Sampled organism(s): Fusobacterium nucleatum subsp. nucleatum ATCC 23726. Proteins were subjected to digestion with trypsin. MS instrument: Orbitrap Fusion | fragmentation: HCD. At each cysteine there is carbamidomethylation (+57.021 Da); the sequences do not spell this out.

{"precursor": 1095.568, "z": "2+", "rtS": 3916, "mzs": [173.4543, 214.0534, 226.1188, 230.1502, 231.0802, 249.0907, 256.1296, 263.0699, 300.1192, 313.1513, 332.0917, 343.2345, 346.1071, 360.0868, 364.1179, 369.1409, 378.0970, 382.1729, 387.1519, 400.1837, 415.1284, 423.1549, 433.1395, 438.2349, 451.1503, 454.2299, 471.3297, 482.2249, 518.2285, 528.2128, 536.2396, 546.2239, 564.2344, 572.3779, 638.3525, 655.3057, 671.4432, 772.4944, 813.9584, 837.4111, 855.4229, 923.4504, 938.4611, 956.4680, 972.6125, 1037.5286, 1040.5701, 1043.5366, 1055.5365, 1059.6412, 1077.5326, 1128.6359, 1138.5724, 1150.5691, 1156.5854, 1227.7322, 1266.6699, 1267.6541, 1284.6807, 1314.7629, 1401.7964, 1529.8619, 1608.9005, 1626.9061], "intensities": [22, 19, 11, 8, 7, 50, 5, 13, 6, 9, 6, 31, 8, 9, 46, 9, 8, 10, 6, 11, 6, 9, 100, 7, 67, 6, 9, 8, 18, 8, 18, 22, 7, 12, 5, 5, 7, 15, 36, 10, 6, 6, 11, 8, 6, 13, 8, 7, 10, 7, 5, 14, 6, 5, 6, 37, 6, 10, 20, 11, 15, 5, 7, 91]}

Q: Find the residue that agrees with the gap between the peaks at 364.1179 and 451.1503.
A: Spacing 87.0324 -> serine (S), residue mass 87.0320.

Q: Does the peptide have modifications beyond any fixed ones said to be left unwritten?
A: Yes. On the peptide: oxidation on M2.

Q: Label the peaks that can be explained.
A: 343.2345: y3; 471.3297: y4; 572.3779: y5; 671.4432: y6; 772.4944: y7; 972.6125: y9; 1059.6412: y10; 1227.7322: y12; 1314.7629: y13; 1401.7964: y14; 1529.8619: y16; 1626.9061: y17; 813.9584: y17^2; 249.0907: b2; 364.1179: b3; 451.1503: b4; 564.2344: b5; 1608.9005: y17-H2O; 231.0802: b2-H2O; 300.1192: b3-CH4SO; 346.1071: b3-H2O; 387.1519: b4-CH4SO; 433.1395: b4-H2O; 546.2239: b5-H2O; 423.1549: a4; 536.2396: a5; 226.1188: int. PGA; 230.1502: int. TK; 256.1296: int. SPA; 263.0699: int. M(ox)D; 313.1513: int. PGAS; 400.1837: int. PGASS

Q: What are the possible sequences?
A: TM(ox)DSIPGASSPASSITVTKPVK
Chance of being right: 99%
Could also be: nothing close

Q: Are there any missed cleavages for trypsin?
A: Missed sites: 0.

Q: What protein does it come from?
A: Lipoprotein (HMPREF0397_1916, D5RFD1), residues 127 to 148.